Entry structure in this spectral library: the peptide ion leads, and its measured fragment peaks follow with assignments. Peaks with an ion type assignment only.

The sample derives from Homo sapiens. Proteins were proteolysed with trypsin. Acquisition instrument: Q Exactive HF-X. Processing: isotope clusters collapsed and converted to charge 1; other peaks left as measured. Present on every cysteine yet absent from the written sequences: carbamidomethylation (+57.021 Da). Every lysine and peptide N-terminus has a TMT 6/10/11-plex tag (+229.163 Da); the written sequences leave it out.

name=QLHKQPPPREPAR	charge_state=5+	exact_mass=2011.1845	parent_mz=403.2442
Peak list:
[1541.889]=6 "y11"
[1404.830]=21 "y10"
[1387.802]=3 "y10-NH3"
[1190.738]=2 "b6"
[1093.691]=16 "b5"
[1065.695]=4 "a5"
[1047.574]=3 "y9"
[1030.547]=6 "y9-NH3"
[965.633]=7 "b4"
[919.511]=20 "y8"
[902.487]=2 "y8-NH3"
[822.460]=16 "y7"
[805.435]=4 "y7-NH3"
[725.406]=3 "y6"
[708.381]=4 "y6-NH3"
[608.373]=7 "b3"
[580.378]=22 "a3"
[471.314]=22 "b2"
[443.318]=3 "a2"
[358.230]=23 "b1"
[343.210]=11 "y3"
[330.235]=5 "a1"
[230.171]=100 "intact tag"
[175.119]=17 "y1"
[158.093]=3 "y1-NH3"
[110.072]=39 "immonium H"
[101.071]=2 "immonium Q"
Confidence: 99%

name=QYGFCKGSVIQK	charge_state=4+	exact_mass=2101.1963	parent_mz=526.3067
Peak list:
[1485.798]=10 "b9"
[1457.801]=34 "a9"
[1386.728]=54 "b8"
[1368.717]=36 "b8-H2O"
[1358.732]=49 "a8"
[1299.695]=27 "b7"
[1242.674]=18 "b6"
[1217.802]=4 "y7"
[1214.679]=8 "a6"
[725.384]=18 "b4"
[716.490]=3 "y4"
[697.388]=10 "a4"
[662.352]=3 "int CKGS"
[617.420]=29 "y3"
[578.315]=73 "b3"
[575.318]=3 "int CKG"
[521.293]=19 "b2"
[518.297]=5 "int CK"
[504.336]=78 "y2"
[493.299]=3 "a2"
[487.309]=26 "y2-NH3"
[486.327]=5 "y2-H2O"
[415.287]=3 "int KG"
[376.277]=69 "y1"
[358.230]=37 "b1"
[330.235]=8 "a1"
[244.158]=6 "y2-NH3^2+"
[242.150]=2 "int IQ"
[230.171]=100 "intact tag"
[136.076]=23 "immonium Y"
[133.043]=15 "immonium C(cam)"
[120.081]=66 "immonium F"
[101.071]=5 "immonium Q"
Confidence: 99%